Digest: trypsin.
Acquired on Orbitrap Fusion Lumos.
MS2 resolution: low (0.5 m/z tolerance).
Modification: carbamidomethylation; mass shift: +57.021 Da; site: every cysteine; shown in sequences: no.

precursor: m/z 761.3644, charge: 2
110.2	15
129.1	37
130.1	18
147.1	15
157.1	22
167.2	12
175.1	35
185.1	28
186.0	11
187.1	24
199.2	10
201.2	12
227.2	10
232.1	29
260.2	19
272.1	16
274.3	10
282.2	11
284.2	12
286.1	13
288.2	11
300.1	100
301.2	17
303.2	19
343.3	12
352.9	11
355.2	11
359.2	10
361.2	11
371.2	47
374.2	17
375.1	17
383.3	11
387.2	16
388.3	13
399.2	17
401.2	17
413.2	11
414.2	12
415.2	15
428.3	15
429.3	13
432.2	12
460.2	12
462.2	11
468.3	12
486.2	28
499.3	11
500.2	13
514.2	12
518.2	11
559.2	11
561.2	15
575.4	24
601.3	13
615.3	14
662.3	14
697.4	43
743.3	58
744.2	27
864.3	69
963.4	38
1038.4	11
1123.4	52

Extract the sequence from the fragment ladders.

With m/z 761.3644 and charge 2+, the precursor has a neutral mass of 1520.714 Da.

y fragments, read from the C-terminus, starting with one water and one proton (19.018):
y1 175.1: +156.1 = R
y2 303.2: +128.1 = K/Q
y3 432.2: +129.0 = E
y4 561.2: +129.0 = E
y5 662.3: +101.1 = T
y7 864.3: +202.0 = possibly A + M, or D + S, or T + T (order not shown)
y8 963.4: +99.1 = V
y9 1123.4: +160.0 = C(+57.02)
Step from the last y ion to MH+: 398.3 = a stretch that the mass alone does not identify

b-ion ladder, read starting at the N-terminus, from a single proton (1.007):
b2 185.1: +184.1 = possibly A + L/I, or P + S (order not shown)
b3 300.1: +115.0 = D
b4 399.2: +99.1 = V
b5 559.2: +160.0 = C(+57.02)

Putting the steps together: <gap 184.1>DVCV<gap 202.0>TEE(K/Q)R. This is not a full sequence.

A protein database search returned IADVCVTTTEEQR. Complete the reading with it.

Gap 184.1 -> IA (184.121)
Gap 202.0 -> TT (202.095)
Calculated mass 1520.714 Da; observed 1520.714 Da.

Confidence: firm
Peak assignments: b3 (300.1); y7 (864.3); y9 (1123.4); a4 (371.2); y8 (963.4); y1 (175.1); b2 (185.1); a2 or y1-H2O (157.1); y2 (303.2); b4 (399.2); a3 (272.1); y4 (561.2); y5 (662.3); y2-NH3 (286.1); y3-H2O (414.2); b2-H2O (167.2); y3 (432.2); b5 (559.2)